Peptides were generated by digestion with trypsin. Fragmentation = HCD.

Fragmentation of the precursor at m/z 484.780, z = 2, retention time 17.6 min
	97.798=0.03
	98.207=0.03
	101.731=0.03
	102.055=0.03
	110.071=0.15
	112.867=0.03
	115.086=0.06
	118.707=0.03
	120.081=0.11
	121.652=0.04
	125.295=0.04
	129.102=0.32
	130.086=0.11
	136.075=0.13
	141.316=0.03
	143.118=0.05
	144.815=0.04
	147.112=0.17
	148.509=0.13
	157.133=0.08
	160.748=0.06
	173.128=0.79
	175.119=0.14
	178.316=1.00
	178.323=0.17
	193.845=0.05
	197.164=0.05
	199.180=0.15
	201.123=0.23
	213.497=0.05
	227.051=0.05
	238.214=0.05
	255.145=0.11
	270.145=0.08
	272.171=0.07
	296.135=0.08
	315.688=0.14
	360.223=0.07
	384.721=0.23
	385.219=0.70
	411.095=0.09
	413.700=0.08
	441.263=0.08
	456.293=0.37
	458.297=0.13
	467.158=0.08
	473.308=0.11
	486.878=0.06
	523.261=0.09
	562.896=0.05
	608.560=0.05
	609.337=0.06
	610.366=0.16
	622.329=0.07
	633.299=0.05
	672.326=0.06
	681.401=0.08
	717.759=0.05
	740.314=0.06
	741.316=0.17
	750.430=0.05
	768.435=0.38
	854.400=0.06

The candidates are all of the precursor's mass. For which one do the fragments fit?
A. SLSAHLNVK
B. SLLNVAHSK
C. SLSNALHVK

Choice A (SLSAHLNVK). The b and y ion matches total 10 for A, 5 for B and 6 for C.

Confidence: 99%
Ion assignments: 110.071 [imm H] | 129.102 [y1-H2O] | 130.086 [y1-NH3] | 147.112 [y1] | 173.128 [a2] | 201.123 [b2] | 270.145 [b3-H2O] | 296.135 [int(SAH)] | 360.223 [y3] | 384.721 [y7(2+)] | 441.263 [y8(2+)] | 473.308 [y4] | 609.337 [b6] | 610.366 [y5] | 681.401 [y6] | 750.430 [y7-H2O] | 768.435 [y7]